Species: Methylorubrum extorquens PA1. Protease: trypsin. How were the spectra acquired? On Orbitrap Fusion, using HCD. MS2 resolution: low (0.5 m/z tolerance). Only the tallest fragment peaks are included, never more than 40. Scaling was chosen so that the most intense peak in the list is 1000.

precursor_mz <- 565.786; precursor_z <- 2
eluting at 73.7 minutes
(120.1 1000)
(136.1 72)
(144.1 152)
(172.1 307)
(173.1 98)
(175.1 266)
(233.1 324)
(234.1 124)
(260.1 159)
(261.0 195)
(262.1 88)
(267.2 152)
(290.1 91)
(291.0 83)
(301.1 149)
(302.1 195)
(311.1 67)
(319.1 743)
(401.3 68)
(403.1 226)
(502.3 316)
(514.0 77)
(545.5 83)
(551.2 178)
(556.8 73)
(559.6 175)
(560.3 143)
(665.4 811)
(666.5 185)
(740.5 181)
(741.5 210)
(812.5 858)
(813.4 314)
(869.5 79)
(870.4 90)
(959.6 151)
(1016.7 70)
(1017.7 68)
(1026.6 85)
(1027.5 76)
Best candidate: NGFFYVLDR
Match confidence: 0.99
Molecular formula: C54H75N13O14
Calculated mass: 1129.5556 Da
Cleavages seen: 8 of 8
Order not fixed by the main ion series: none
Fragment annotation:
* 120.1 = Imm-F
* 136.1 = Imm-Y
* 144.1 = a2
* 172.1 = b2
* 175.1 = y1
* 290.1 = y2
* 301.1 = b3-H2O
* 302.1 = b3-NH3
* 319.1 = b3
* 403.1 = y3
* 502.3 = y4
* 556.8 = precursor-H2O++
* 665.4 = y5
* 666.5 = y5 13C
* 812.5 = y6
* 813.4 = y6 13C
* 959.6 = y7
* 1016.7 = y8